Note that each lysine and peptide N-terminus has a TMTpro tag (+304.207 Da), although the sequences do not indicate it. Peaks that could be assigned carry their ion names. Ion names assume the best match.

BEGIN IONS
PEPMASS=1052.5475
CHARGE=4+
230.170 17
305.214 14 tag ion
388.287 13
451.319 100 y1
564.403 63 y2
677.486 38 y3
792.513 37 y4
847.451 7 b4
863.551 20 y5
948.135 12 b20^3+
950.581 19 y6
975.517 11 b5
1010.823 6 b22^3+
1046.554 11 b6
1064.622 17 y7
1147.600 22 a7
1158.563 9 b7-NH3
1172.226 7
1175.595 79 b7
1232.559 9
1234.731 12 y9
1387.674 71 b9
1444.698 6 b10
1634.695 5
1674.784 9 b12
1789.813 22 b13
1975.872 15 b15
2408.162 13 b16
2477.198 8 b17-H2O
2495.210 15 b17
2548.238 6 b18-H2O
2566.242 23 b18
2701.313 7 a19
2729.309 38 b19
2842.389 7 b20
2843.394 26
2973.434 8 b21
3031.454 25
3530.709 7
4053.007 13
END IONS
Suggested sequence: QREEQAEPDGTEDADKSAYLMGLNSADLLK, almost certain, 99%
PTMs: only the fixed ones
Molecular formula: C161[13C]21H295N41[15N]6O63S
Error: +0.9 ppm
Intensity explained: 86%
Bonds covered: 23 of 29
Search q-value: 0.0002
Protein: Myosin-6 (Myh6, Q02566)
Observed mass: 4206.161 Da
Order not shown by the fragments: Q1-E4, P8-D9, T11-E12, A14-D15

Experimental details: Origin (species): Mus musculus. Experimental condition: strain: C57BL/6J; genotype: wild type; mixed in run: ages 6, 15, 24 and 30 months. Digested with trypsin. Acquisition was done on Orbitrap Fusion Lumos.